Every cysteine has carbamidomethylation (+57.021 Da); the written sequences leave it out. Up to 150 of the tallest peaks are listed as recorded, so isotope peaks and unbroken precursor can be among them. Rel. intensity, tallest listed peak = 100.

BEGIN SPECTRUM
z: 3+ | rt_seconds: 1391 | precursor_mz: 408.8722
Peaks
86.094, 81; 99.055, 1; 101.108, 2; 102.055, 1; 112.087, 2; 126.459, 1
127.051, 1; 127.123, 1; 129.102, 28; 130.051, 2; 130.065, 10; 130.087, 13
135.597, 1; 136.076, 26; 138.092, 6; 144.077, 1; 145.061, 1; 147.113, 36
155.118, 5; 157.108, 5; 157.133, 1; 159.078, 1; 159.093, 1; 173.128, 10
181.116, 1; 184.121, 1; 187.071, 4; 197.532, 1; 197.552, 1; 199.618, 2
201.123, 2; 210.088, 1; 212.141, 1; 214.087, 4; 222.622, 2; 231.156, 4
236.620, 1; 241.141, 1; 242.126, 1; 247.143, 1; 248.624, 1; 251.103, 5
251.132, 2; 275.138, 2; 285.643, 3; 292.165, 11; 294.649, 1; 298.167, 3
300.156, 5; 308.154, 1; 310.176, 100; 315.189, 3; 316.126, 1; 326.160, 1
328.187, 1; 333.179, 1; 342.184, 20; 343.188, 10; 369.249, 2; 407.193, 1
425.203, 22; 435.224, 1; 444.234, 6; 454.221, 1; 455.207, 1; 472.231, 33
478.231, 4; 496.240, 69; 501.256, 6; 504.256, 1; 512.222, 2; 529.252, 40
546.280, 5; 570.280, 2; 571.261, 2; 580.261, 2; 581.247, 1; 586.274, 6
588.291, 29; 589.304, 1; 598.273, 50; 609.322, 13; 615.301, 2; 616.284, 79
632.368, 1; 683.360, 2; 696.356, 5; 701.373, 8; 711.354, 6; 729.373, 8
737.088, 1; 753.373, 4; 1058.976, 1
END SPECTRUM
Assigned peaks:
- 86.094: Imm-L/I
- 101.108: Imm-K
- 102.055: Imm-E
- 112.087: Imm-R-NH3
- 127.051: int GS-H2O
- 129.102: y1-H2O
- 130.087: y1-NH3
- 136.076: Imm-Y
- 145.061: int GS
- 147.113: y1
- 159.078: int EG-CO
- 159.093: Imm-W
- 173.128: int SI-CO
- 187.071: int EG
- 201.123: int SI
- 236.620: b3^2+
- 248.624: y4^2+
- 292.165: y2-H2O
- 300.156: int IAD
- 310.176: y2
- 315.189: a2
- 316.126: int WE
- 326.160: b2-NH3
- 407.193: y3-H2O
- 425.203: y3
- 444.234: a3
- 454.221: b3-H2O
- 455.207: b3-NH3
- 472.231: b3
- 478.231: y4-H2O
- 496.240: y4
- 501.256: a4
- 512.222: b4-NH3
- 529.252: b4
- 588.291: a5
- 598.273: b5-H2O
- 609.322: y5
- 616.284: b5
- 696.356: y6
- 701.373: a6
- 711.354: b6-H2O
- 729.373: b6
- 753.373: y7
Rank 1: RWEGSIADYK (prob. 99%)
Modifications: none
Elemental formula: C55H81N15O17
Share of listed intensity explained: 84%
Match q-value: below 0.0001
Protein: ABC transporter domain-containing protein (SMACR_05099, A0A8S8ZWU8)
Measured neutral mass: 1223.595 Da

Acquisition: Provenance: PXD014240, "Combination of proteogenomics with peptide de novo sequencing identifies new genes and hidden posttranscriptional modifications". Sampled organism(s): Sordaria macrospora. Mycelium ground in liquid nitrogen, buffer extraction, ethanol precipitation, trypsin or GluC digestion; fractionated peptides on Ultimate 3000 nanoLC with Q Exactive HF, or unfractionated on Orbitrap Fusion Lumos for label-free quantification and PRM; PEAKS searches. Sample details: strain: R19027 (wild type); genotype: wild type; genome: PRJNA391581; material: mycelium; time: 7 days; medium: BMM liquid medium; method: trypsin digestion, pH 8. Proteins were cut into peptides with trypsin.